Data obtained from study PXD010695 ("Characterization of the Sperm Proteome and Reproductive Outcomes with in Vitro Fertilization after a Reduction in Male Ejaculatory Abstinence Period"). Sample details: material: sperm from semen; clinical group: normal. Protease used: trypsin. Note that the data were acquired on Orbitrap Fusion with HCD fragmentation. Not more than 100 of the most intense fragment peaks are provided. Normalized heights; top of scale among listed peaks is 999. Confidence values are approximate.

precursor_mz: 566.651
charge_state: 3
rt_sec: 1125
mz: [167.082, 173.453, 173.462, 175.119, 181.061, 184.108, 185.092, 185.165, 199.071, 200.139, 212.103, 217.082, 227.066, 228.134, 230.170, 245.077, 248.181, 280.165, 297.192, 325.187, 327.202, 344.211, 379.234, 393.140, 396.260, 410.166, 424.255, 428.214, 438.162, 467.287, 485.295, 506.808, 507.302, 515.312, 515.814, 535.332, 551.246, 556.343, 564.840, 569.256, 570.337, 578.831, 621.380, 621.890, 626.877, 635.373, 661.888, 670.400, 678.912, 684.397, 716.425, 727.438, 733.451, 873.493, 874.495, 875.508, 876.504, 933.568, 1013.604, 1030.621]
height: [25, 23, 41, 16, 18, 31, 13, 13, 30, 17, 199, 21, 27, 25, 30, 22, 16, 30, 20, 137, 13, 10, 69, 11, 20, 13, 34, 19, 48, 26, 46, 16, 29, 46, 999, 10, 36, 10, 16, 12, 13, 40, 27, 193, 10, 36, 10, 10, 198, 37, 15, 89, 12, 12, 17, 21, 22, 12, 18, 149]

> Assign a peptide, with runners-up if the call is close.
EDPNLVPSISNK[TMT6plex]R
Probability: 0.99

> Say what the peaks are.
515.814  y7^2
212.103  internal-PN
678.912  y10^2
621.890  y9^2
1030.621  y7
325.187  internal-PNL
727.438  y11^2
438.162  b4-H2O
485.295  y11^3
551.246  b5-H2O
424.255  internal-PNLV
184.108  internal-PN-CO
230.170  intact tag
507.302  y7-NH3^2
227.066  b2-H2O
467.287  y6^2
228.134  internal-NL
167.082  internal-PS-H2O
245.077  b2
217.082  a2
200.139  internal-NL-CO
175.119  y1
506.808  y7-H2O^2
716.425  y4-NH3
185.092  internal-PS
327.202  internal-NLV
733.451  y4
933.568  y6
569.256  b5
556.343  y8-H2O^2
670.400  y10-NH3^2